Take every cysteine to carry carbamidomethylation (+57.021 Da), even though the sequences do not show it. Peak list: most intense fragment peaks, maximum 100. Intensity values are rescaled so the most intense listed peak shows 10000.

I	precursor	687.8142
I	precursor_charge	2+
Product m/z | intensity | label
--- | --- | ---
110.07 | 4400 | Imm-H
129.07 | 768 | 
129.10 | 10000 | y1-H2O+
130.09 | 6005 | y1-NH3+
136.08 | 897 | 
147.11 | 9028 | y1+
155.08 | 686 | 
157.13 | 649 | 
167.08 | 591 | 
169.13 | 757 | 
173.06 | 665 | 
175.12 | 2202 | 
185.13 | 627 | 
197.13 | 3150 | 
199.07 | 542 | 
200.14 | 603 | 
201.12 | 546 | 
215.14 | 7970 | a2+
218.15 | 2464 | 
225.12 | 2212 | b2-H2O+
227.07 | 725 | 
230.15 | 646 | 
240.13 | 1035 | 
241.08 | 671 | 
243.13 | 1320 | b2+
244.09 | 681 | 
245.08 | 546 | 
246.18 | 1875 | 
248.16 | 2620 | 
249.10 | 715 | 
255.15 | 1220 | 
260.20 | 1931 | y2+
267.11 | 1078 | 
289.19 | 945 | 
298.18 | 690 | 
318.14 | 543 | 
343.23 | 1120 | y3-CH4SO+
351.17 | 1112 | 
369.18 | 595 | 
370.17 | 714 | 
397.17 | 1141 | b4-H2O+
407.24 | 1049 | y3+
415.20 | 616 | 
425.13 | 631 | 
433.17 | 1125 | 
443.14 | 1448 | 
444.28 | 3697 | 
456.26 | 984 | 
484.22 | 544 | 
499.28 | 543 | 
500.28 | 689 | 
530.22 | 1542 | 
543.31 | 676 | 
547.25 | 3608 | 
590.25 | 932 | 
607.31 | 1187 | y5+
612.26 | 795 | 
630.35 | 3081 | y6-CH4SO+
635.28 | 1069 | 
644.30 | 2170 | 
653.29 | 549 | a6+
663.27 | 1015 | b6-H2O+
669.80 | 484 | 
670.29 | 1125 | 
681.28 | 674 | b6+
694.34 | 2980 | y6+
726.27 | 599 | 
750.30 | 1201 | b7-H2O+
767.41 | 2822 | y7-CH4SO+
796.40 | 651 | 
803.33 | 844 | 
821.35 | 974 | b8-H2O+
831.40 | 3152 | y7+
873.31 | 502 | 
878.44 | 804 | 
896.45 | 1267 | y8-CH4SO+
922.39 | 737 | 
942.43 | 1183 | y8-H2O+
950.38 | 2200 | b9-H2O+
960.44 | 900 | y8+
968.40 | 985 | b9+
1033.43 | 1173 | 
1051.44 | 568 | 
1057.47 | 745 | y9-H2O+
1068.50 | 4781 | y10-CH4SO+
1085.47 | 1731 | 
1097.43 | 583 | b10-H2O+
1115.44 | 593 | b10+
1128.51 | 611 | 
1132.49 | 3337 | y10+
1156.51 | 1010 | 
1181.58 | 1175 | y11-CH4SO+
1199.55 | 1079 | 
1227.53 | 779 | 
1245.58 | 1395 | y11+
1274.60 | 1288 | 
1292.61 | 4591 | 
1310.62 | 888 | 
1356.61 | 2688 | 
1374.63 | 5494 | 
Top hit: ELGDEHSAEM[Oxidation]LK
P(correct): 99%
Mods: oxidation on M10
Molecular formula: C56H91N15O23S
Monoisotopic mass: 1373.6133 Da
Precursor error: +0.4 ppm
Order taken from the database: G3-D4, A8-E9

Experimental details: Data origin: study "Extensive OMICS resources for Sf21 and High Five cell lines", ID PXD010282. The study's record names Spodoptera frugiperda and Trichoplusia ni. The peptides come from proteins digested with trypsin. Processing: isotope clusters collapsed and converted to charge 1; other peaks left as measured.